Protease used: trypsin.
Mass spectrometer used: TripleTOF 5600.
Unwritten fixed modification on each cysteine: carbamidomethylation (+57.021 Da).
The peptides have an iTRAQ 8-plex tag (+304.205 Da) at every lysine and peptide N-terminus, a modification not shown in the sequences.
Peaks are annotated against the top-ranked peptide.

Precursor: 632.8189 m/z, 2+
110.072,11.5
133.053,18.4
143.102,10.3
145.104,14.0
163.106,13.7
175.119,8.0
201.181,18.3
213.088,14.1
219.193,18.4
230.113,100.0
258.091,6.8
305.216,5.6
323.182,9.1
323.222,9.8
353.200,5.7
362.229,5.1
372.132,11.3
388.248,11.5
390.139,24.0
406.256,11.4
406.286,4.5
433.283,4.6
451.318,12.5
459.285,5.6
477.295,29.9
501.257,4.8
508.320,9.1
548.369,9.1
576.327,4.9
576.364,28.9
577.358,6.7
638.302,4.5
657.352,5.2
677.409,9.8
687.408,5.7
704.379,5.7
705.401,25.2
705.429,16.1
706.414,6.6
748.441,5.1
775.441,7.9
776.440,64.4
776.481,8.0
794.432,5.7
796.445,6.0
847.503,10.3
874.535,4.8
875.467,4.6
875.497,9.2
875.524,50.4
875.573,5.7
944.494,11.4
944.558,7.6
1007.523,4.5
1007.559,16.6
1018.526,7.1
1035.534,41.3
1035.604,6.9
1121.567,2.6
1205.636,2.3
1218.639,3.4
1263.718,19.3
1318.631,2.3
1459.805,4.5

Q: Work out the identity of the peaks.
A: [(230.11, "y2"), (390.14, "y3"), (406.26, "b1"), (477.30, "b2"), (576.36, "b3"), (705.40, "b4"), (776.44, "b5"), (875.52, "b6"), (1035.53, "b7"), (213.09, "y2-NH3"), (372.13, "y3-H2O"), (459.29, "b2-H2O"), (687.41, "b4-H2O"), (548.37, "a3"), (677.41, "a4"), (748.44, "a5"), (258.09, "internal-CP")]

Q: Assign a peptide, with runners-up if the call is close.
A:
* TAVEAVCPN | 99%

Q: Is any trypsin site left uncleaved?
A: No missed cleavages.

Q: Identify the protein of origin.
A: peroxidase (Ahy_A04g020868, A0A445DIV1), residues 478 to 486 (not unique: other genes encoding it, 1).